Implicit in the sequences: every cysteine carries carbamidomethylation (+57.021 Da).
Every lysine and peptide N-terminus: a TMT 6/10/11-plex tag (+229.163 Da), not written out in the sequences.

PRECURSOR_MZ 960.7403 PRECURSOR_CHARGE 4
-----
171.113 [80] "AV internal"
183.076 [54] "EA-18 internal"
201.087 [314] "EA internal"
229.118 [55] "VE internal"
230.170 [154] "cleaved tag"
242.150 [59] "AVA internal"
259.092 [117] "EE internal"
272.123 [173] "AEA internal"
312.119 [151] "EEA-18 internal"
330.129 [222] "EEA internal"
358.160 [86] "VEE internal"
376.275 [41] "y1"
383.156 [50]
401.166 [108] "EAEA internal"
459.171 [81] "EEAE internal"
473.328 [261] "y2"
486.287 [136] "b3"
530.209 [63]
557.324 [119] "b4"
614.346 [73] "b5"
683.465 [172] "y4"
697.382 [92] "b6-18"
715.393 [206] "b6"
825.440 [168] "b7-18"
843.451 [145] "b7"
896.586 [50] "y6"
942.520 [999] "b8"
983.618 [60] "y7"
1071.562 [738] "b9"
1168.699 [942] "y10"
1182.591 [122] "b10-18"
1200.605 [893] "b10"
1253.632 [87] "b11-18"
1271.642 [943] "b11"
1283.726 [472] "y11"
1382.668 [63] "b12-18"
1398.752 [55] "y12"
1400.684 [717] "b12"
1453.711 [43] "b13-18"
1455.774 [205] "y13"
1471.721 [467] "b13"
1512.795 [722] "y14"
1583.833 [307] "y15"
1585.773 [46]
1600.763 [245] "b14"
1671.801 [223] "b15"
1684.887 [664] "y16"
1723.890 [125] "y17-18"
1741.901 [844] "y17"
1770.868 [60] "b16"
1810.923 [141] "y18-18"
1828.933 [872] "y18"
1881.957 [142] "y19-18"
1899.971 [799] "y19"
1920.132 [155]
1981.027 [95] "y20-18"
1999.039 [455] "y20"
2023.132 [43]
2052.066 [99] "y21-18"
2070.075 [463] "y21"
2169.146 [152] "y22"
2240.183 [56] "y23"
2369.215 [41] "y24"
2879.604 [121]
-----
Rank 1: GAQAGTQVEEAEAEAVAVASGTAGGDDGGASGRPLPK 99%
Modified residues: only the fixed ones
Monoisotopic mass: 3838.9339 Da
Mass error: -0.5 ppm
Cleavages seen: 30 of 36
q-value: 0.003
Protein: Anion exchange protein 2 (SLC4A2, P04920)
Location: 189-225
Protein's organism: Homo sapiens

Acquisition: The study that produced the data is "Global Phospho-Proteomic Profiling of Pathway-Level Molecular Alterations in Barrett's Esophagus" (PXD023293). The sample was prepared from Homo sapiens. Sample conditions: material: esophageal biopsy; multiplexed: Barrett's esophagus, paired adjacent normal and non-Barrett's control biopsies. Protease used: trypsin. These spectra were measured on Q Exactive HF-X. Charge deconvolution was applied to those fragments whose charge was readable.